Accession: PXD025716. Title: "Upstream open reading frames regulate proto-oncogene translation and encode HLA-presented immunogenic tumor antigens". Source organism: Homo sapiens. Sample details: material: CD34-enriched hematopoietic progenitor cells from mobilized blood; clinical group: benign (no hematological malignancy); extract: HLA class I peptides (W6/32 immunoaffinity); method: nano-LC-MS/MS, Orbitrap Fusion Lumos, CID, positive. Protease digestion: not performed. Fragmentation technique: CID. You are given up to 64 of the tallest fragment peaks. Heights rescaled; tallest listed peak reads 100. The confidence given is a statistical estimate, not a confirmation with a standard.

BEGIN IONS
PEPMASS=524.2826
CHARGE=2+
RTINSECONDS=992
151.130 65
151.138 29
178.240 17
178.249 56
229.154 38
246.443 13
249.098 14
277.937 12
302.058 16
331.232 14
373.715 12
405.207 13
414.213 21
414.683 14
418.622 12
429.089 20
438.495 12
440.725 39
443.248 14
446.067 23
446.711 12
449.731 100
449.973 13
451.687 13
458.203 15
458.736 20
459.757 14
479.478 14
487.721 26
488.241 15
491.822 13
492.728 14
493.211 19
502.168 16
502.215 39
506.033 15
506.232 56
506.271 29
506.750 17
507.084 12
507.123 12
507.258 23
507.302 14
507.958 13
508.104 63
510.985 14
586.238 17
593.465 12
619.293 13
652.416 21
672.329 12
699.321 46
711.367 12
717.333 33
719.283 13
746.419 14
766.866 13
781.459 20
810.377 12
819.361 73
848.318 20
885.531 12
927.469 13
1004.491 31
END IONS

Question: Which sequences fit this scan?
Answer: EHEHALKAL
Est. probability: 98%
Close rivals: nothing close

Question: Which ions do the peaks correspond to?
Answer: 449.731 b8-18^2+; 699.321 b6-18; 717.333 b6; 414.213 b7-18^2+; 652.416 y6; 781.459 y7; 458.736 b8^2+; 586.238 b5-18; 459.757 y8^2+; 331.232 y3; 249.098 b2-18

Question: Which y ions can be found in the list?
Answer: y3, y6, y7 and y8.

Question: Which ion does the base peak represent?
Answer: Assignment for m/z 449.731: b8-18^2+, i.e. the first 8 residues (EHEHALKA), charge 2+ after loss of water.

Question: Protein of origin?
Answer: RNA-binding protein 28 (RBM28, Q9NW13), residues 549 to 557.